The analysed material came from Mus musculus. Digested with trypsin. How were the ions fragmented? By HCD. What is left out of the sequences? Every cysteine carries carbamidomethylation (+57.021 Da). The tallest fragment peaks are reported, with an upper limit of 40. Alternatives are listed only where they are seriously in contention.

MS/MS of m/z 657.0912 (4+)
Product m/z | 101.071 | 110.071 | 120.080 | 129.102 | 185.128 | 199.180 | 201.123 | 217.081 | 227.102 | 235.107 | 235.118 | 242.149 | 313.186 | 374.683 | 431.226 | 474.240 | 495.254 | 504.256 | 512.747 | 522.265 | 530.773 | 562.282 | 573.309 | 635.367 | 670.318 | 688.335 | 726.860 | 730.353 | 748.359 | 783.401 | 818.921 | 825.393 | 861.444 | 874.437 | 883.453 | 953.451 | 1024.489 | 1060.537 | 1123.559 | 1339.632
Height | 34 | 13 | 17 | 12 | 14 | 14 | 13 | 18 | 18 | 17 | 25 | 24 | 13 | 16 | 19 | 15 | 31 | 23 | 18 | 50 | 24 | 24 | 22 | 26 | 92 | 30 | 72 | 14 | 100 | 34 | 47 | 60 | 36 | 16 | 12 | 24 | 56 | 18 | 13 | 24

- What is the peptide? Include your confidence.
  PHSLSPELQALISEVAQHDVQNGR
Probability correct: 0.99

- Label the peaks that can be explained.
  101.071 (imm. Q), 110.071 (imm. H), 185.128 (int(AL)), 201.123 (int(SL)), 217.081 (int(SE)), 227.102 (int(PE)), 235.118 (b2), 242.149 (int(LQ)), 313.186 (int(LQA)), 374.683 (b7²⁺), 431.226 (b8²⁺), 474.240 (y4), 495.254 (b9²⁺), 504.256 (b5-H2O), 512.747 (y9²⁺), 522.265 (b5), 530.773 (b10²⁺), 562.282 (y10²⁺), 573.309 (y5), 670.318 (y12²⁺), 688.335 (y6), 726.860 (y13²⁺), 730.353 (b7-H2O), 748.359 (b7), 783.401 (y14²⁺), 818.921 (y15²⁺), 825.393 (y7), 861.444 (b8), 874.437 (y16-NH3²⁺), 953.451 (y8), 1024.489 (y9), 1060.537 (b10), 1123.559 (y10), 1339.632 (y12)

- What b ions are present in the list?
  b2, b5, b7, b8, b9 and b10.

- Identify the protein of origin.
  N-acetylmuramoyl-L-alanine amidase (Pglyrp2, Q8VCS0), residues 86 to 109.

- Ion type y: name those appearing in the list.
  y4, y5, y6, y7, y8, y9, y10, y12, y13, y14 and y15.

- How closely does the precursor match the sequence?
  +1.9 ppm, based on a calculated m/z of 657.0899.